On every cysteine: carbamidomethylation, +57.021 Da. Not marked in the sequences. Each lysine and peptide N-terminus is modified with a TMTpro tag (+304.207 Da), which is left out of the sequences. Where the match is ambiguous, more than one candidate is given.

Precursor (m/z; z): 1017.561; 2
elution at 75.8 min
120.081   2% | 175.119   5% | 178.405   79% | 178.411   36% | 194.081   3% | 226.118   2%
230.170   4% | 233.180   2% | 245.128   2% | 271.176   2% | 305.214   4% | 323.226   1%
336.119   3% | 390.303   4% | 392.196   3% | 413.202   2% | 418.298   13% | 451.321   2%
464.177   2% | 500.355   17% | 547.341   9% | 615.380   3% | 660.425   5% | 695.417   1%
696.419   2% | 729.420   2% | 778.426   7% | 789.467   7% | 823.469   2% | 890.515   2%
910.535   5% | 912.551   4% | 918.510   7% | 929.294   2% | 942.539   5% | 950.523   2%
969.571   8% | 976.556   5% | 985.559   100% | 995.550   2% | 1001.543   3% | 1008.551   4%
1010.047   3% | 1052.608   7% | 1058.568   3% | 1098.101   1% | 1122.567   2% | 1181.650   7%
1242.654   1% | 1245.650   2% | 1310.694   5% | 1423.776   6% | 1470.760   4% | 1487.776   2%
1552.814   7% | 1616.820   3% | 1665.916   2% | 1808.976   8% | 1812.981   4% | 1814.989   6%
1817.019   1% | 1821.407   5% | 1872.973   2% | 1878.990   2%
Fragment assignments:
y1+ +R: 175.119
y4+ +LVL: 500.355
y5+ +D: 615.380
y8+ +PSL: 912.551
y9+ +G: 969.571
y11+ +EM[Oxidation]: 1245.650
y13+ +LE: 1487.776
y14+ +E: 1616.820
b1+ +I: 418.298
b2+ +E: 547.341
b3+ +L: 660.425
b4+ +E: 789.467
b5+ +E: 918.510
b7+ +M[Oxidation]G: 1122.567
y2-NH3+: 271.176
y10-CH4SO+: 1052.608
y11-CH4SO+: 1181.650
y12-CH4SO+: 1310.694
y13-CH4SO+: 1423.776
y13-NH3+: 1470.760
y14-CH4SO+: 1552.814
b6-CH4SO+: 1001.543
b7-CH4SO+: 1058.568
b9-CH4SO+: 1242.654
a1+: 390.303
a5+: 890.515
precursor-CH4SO++: 985.559
precursor-H2O++: 1008.551
PSLD internal: 413.202
intact tag: 305.214
ID: IELEEM[Oxidation]GPSLDLVLR (0.99)
Mods: oxidation on M6
Bonds covered: 10 of 14
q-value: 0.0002
Protein match: Ribosome production factor 2 homolog (RPF2, Q9H7B2)
Protein positions: 212-226
Precursor neutral mass: 2033.107 Da

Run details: The sample was taken from Homo sapiens. enzyme=trypsin. Fragmentation: HCD; instrument: Orbitrap Fusion Lumos.